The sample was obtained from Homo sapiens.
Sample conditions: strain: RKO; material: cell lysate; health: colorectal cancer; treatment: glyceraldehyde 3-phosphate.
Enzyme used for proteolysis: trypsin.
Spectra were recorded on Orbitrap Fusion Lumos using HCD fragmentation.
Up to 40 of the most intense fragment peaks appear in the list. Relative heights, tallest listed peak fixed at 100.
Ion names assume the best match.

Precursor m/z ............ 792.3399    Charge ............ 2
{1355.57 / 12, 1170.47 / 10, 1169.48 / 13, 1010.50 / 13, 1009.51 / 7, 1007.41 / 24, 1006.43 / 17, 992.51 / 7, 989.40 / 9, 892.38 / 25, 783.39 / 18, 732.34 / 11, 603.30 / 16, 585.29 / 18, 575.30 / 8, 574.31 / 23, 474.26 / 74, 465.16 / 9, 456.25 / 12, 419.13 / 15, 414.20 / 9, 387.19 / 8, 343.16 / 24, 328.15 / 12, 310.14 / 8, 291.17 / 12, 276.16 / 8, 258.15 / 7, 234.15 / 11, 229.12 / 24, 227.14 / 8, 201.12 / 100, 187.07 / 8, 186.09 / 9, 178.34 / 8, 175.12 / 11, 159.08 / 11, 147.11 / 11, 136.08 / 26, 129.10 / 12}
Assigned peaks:
147.11	y1
276.16	y2
474.26	y4
603.30	y5
732.34	y6
892.38	y7
1007.41	y8
1170.47	y9
1355.57	y11
229.12	b2
343.16	b3
414.20	b4
129.10	y1-H2O
258.15	y2-H2O
456.25	y4-H2O
585.29	y5-H2O
989.40	y8-H2O
201.12	a2
186.09	internal-NA
310.14	internal-EPT-H2O
328.15	internal-EPT
419.13	internal-C[+57.0215]EE
136.08	immonium Y
Putative IDs: {"DINAYN[+0.9840]C[+57.0215]EEPTEK": "75%", "DINAYNC[+57.0215]EEPTEK isolated at M+1": "20%"}
A deamidated peptide is hard to tell from a heavier isotope of the unmodified one.
Organism: Homo sapiens